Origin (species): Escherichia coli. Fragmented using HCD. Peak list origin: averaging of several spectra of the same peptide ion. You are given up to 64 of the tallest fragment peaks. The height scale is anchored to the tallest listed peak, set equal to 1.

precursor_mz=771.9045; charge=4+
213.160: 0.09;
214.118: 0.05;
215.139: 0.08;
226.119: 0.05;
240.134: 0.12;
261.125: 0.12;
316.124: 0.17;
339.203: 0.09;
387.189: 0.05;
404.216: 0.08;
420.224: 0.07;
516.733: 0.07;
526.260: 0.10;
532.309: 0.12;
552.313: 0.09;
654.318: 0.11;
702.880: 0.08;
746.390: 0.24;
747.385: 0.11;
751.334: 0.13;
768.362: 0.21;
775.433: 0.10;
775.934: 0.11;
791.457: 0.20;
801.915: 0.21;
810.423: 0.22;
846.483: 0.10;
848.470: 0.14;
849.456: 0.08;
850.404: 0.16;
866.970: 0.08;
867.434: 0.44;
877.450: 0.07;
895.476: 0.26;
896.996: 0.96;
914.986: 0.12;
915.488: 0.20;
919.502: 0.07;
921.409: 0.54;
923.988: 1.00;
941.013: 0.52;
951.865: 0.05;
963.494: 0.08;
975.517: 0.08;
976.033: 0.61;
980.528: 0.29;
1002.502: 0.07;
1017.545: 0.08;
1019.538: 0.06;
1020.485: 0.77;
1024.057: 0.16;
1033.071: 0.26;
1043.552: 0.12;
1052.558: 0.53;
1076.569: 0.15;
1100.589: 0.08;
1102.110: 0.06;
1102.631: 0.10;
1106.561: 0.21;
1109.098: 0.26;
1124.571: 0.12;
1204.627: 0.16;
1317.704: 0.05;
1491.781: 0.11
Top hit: SGGNPLQN(deam)VLGSLGGLQSSIQTEWKKQEK
Match confidence: 0.99
Modifications: deamidation on N8
Elemental formula: C133H218N38O46
Share of listed intensity explained: 46%
Order not fixed by the main ion series: S1-N4, P5-L6, N8-V9, W24-K25, Q27-K29
Identified fragments: internal VL = 213.160; b4 = 316.124; internal PLQ = 339.203; y3-NH3 = 387.189; y3 = 404.216; b6 = 526.260; y4 = 532.309; b7 = 654.318; y11++ = 702.880; y12++ = 746.390; b8-H2O = 751.334; y13-NH3++ = 801.915; y13++ = 810.423; y6 = 846.483; b9-H2O = 850.404; y14++ = 866.970; y15++ = 895.476; y16-H2O++ = 914.986; y16-NH3++ = 915.488; y16++ = 923.988; b10-H2O = 963.494; y7 = 975.517; y17++ = 980.528; y18++ = 1024.057; y19-H2O++ = 1043.552; y19++ = 1052.558; y8 = 1076.569; y20-NH3++ = 1100.589; y20++ = 1109.098; y9 = 1204.627; y10 = 1317.704; y12 = 1491.781